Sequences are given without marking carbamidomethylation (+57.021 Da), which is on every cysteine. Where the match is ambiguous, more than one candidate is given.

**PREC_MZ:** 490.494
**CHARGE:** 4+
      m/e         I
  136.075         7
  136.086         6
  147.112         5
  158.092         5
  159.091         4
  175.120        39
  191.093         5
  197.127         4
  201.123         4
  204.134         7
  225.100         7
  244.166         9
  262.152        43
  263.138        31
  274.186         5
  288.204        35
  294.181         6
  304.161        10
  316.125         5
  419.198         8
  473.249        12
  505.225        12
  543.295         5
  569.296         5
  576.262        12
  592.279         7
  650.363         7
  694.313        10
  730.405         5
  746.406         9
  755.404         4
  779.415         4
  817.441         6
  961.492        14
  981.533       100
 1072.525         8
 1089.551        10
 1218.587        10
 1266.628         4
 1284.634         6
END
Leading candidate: RGSGGKPEWVTEVAGEDGK
Estimated probability: 90%
Runners-up: none found
Matched intensity: 12% | Bonds covered: 6 of 18 | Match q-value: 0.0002 | Protein match: Peptidase propeptide and YPEB domain protein (SRIMR7_08755, A0ABY3YWB7) | Precursor neutral mass: 1957.947 Da
Fragment assignments: 147.112: y(1), 204.134: y(2), 505.225: y(5), 576.262: y(6), 543.295: b(6), 1284.634: b(12), 569.296: b(11)-H2O++, 1266.628: b(12)-H2O, 159.091: W immonium

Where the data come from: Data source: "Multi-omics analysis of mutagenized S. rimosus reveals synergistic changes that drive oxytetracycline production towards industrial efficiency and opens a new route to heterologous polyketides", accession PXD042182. Source species: Streptomyces rimosus subsp. rimosus. Recorded for this sample: material: cells. For digestion, trypsin was used. The data come from Q Exactive HF. Peaks come from MaxQuant's processed lists, in which most multiply charged fragments are given as 1+.